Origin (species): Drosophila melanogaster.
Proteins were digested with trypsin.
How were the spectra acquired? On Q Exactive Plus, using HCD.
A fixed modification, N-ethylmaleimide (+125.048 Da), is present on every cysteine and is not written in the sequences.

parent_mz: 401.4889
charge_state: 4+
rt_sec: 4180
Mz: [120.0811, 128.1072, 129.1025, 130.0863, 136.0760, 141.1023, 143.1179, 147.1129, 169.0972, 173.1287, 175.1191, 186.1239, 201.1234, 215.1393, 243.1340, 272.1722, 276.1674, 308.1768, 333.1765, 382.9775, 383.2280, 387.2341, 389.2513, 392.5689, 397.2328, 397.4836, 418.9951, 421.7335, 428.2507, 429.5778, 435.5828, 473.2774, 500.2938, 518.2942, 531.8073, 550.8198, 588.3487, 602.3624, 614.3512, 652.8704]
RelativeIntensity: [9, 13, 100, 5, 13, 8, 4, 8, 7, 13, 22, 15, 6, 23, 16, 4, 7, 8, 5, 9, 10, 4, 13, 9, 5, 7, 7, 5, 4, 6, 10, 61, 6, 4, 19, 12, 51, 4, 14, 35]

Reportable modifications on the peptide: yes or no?
No, none.

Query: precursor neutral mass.
M = (m/z − 1.00728) × 4 = 1601.926 Da.

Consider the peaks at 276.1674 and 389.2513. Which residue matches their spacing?
The distance between the peaks is 113.0839, which fits the residue mass of leucine or isoleucine (L/I), 113.0841.

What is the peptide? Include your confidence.
GKLEIYRKPEITR (prob. 99%)

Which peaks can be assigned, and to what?
- y1, 175.12
- y2, 276.17
- y3, 389.25
- y4, 518.29
- y5^2+, 308.18
- y8^2+, 531.81
- y9^2+, 588.35
- y9^3+, 392.57
- y10^2+, 652.87
- y10^3+, 435.58
- y11^3+, 473.28
- y12^4+, 387.23
- b2, 186.12
- b4, 428.25
- b2-17, 169.10
- b3-18^2+, 141.10
- p-17^4+, 397.23
- int. IT, 215.14
- int. LE, 243.13
- imm. Y, 136.08
- p-17^4+ isotope, 397.48